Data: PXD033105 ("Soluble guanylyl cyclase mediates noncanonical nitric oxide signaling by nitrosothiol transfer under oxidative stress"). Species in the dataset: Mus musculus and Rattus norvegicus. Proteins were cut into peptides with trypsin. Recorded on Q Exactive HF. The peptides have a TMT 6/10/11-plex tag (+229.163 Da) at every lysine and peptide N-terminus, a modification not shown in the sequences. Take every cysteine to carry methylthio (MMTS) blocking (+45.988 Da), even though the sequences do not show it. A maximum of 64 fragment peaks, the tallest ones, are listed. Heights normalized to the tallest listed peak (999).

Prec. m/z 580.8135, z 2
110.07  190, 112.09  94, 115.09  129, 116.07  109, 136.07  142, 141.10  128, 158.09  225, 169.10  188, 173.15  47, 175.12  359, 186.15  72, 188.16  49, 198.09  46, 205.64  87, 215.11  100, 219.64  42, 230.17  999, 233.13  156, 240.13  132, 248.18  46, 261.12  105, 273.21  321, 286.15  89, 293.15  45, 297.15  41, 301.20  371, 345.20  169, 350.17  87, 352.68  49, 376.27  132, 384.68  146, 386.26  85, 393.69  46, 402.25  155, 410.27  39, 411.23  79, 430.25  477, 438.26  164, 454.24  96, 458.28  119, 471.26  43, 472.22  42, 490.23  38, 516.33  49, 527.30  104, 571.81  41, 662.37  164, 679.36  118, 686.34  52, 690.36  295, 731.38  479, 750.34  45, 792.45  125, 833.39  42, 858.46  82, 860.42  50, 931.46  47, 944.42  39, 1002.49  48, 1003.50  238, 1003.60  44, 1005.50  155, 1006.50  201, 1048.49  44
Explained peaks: y1 = 175.12 | y5 = 471.26 | y7 = 731.38 | y8 = 860.42 | b1 = 301.20 | b2 = 430.25 | b3 = 527.30 | b4 = 690.36 | b6 = 858.46 | y1-NH3 = 158.09 | y2-NH3 = 215.11 | y3-NH3 = 286.15 | y5-NH3 = 454.24 | a1 = 273.21 | a2 = 402.25 | a4 = 662.37 | prec-H2O(2+) = 571.81 | int PAA = 240.13 | int PAAG = 297.15 | imm(R-NH3) = 112.09 | imm(Y) = 136.07 | cleaved tag = 230.17
What it could be:
1) AEPYPAAGR | near certain
Mods: only the fixed ones; Share of listed intensity explained: 56%; Cleavages seen: 6 of 8; Measured neutral mass: 1159.612 Da; Stretches of unproven order: P5-A6, A7-G8